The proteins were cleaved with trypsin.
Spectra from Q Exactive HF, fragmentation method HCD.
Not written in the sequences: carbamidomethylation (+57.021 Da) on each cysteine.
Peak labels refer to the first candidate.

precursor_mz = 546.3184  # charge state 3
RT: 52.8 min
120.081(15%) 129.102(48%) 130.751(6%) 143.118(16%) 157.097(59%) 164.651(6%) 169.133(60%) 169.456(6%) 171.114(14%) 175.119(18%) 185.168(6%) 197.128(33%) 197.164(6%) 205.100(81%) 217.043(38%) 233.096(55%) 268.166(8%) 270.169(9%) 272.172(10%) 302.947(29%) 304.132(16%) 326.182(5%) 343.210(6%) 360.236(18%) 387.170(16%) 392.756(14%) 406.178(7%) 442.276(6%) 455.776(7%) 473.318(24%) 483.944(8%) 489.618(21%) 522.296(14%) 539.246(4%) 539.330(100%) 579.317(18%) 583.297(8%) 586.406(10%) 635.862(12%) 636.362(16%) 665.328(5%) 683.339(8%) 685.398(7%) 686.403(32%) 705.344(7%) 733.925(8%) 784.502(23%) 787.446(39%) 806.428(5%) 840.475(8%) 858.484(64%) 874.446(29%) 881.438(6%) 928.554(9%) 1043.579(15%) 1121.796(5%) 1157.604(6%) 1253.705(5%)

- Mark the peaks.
  y1 +R	175.119
y3 +GK	360.236
y4 +L	473.318
y5 +I	586.406
y7 +PT	784.502
y7(2+)	392.756
y9 +GS	928.554
y10 +N[Deamidated]	1043.579
y10(2+)	522.296
y11 +N	1157.604
y11(2+)	579.317
y12(2+) +I	635.862
y13(2+) +V	685.398
y14(2+) +P	733.925
y14(3+)	489.618
b2 +VA	171.114
b3 +P	268.166
y3-NH3	343.210
y9-H2O(2+)	455.776
y12-NH3	1253.705
a2	143.118
y12(2+) isotope	636.362

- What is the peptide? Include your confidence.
  VAPVINN[Deamidated]GSPTILGKR
Assignment confidence: almost certain, 98%